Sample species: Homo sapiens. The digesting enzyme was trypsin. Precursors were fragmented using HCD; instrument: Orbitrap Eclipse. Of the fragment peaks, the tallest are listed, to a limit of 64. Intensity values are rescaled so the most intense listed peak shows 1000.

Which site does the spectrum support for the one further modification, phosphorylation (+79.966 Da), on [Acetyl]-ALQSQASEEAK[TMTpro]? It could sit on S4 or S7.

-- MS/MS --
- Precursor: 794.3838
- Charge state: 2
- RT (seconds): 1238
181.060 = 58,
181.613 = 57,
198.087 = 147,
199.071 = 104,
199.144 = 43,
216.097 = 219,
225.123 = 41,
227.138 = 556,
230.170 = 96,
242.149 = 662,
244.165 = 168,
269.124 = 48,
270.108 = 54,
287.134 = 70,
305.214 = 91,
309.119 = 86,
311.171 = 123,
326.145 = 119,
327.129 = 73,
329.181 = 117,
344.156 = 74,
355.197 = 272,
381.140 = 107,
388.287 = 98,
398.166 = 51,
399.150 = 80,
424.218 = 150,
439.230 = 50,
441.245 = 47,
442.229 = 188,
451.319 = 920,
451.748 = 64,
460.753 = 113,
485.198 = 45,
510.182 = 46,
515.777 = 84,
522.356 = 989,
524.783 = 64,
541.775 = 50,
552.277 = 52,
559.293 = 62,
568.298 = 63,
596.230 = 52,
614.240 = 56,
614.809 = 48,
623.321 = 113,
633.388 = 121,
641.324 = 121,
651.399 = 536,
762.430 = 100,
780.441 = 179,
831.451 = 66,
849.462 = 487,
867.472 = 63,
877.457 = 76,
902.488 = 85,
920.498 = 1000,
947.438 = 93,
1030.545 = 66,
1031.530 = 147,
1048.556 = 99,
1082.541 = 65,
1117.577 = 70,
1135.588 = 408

Agreement with b4+ at 442.229, b6+ at 641.324 and y5+ at 947.438 is found for S7 but not for S4. The answer is S7, corresponding to [Acetyl]-ALQSQAS[Phospho]EEAK[TMTpro].

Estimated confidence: confident
Labelled peaks:
ion	m/z
y1+	451.319
y2+	522.356
y3+	651.399
y4+	780.441
y5+	947.438
b2+	227.138
b3+	355.197
b4+	442.229
b6+	641.324
y3-H2O+	633.388
y4-H2O+	762.430
y5-H3PO4+	849.462
y6-H3PO4+	920.498
y6-H3PO4++	460.753
y7-H3PO4+	1048.556
y7-H3PO4++	524.783
y8-H3PO4+	1135.588
y8-H3PO4++	568.298
b4-H2O+	424.218
b5-H2O+	552.277
a2+	199.144
internal QS-H2O	198.087
internal QS	216.097
internal LQ	242.149
internal SQA-H2O	269.124
internal SQA	287.134
internal LQS-H2O	311.171
internal QSQ-H2O	326.145
internal LQS	329.181
internal QSQ	344.156
tag ion	305.214